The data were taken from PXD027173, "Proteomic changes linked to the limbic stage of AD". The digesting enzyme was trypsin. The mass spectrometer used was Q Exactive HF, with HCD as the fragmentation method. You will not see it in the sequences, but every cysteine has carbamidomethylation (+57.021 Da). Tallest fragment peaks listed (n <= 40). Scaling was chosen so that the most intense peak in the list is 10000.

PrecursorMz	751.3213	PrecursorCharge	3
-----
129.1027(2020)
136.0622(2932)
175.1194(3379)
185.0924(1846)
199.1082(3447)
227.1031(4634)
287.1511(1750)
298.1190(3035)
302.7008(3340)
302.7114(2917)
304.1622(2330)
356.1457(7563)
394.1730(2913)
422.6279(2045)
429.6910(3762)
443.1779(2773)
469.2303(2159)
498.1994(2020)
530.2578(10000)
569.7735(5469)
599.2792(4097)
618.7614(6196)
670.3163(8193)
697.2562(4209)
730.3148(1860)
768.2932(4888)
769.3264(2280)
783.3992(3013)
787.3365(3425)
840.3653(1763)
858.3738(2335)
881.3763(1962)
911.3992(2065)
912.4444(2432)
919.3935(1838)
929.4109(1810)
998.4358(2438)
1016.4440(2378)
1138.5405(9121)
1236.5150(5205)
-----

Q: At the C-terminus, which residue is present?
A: Arginine (R)

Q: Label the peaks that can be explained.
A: y1 at 175.12 | y2 at 304.16 | y4 at 530.26 | y5 at 697.26 | y6 at 768.29 | y7 at 881.38 | y10 at 1236.52 | y10^2 at 618.76 | b7 at 730.31 | b8 at 787.34 | b9 at 858.37 | b10 at 929.41 | b11 at 1016.44 | y5-98 at 599.28 | y6-98 at 670.32 | y7-98 at 783.40 | y8-98 at 912.44 | y10-98 at 1138.54 | y10-98^2 at 569.77 | b2-17 at 298.12 | b4-17 at 498.20 | b8-18 at 769.33 | b9-18 at 840.37 | b10-18 at 911.40 | b11-18 at 998.44 | a2 at 287.15 | int. SP at 185.09 | int. PE-28 at 199.11 | int. PE at 227.10 | int. PEE at 356.15 | int. SPEE at 443.18 | int. PEEL at 469.23

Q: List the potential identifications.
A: QWEAGSAGAASPEELAS(ph)PEER [very high, 99%]

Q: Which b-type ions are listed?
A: b7, b8, b9, b10 and b11.

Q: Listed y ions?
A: y1, y2, y4, y5, y6, y7 and y10.

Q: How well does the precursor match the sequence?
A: Calculated m/z 751.3216 implies an error of -0.4 ppm.

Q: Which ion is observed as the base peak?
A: That peak, m/z 530.2578, is y4: the last 4 residues (PEER), charge 1+.